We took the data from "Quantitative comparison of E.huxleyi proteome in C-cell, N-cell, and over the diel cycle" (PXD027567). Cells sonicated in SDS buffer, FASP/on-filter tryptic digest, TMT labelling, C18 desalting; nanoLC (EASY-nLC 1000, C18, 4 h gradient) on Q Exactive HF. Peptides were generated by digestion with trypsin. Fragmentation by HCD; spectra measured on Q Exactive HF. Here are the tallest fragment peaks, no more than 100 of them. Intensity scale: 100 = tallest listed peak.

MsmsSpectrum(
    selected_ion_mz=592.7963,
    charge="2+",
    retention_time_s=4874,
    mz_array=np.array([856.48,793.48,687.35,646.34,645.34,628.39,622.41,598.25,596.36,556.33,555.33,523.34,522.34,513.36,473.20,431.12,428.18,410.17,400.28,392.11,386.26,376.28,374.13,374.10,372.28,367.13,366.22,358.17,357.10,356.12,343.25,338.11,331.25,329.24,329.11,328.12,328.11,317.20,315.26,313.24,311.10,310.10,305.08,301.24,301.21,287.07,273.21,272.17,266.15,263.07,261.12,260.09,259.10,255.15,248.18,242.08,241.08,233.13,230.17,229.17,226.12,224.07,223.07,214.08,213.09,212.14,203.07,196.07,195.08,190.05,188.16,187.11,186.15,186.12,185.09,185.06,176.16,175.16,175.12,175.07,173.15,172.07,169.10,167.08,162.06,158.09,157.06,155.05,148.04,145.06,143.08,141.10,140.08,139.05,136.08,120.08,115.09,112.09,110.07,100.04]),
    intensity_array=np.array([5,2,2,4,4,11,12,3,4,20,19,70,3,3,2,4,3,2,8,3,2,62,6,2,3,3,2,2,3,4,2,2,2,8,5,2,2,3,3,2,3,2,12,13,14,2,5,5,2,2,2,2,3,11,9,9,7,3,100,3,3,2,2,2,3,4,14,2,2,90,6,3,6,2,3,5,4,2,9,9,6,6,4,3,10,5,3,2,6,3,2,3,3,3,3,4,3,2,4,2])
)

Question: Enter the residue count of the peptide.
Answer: 8 residues.

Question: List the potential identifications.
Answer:
1. (ac)-M(ox)DSGNVFK(tmt)	99%

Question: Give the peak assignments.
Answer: 230.17 -> tag ion | 190.05 -> b1 | 523.34 -> y2 | 376.28 -> y1 | 622.41 -> y3 | 305.08 -> b2 | 162.06 -> a1 | 242.08 -> internal DSG-18 | 241.08 -> b2-64 | 374.13 -> internal DSGN | 120.08 -> Imm-F | 431.12 -> b4-18 | 259.10 -> internal SGN | 598.25 -> b6-64 | 392.11 -> b3 | 287.07 -> b2-18 | 793.48 -> y5 | 328.11 -> b3-64 | 374.10 -> b3-18 | 260.09 -> internal DSG | 358.17 -> internal SGNV

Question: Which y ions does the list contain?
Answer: y1, y2, y3 and y5.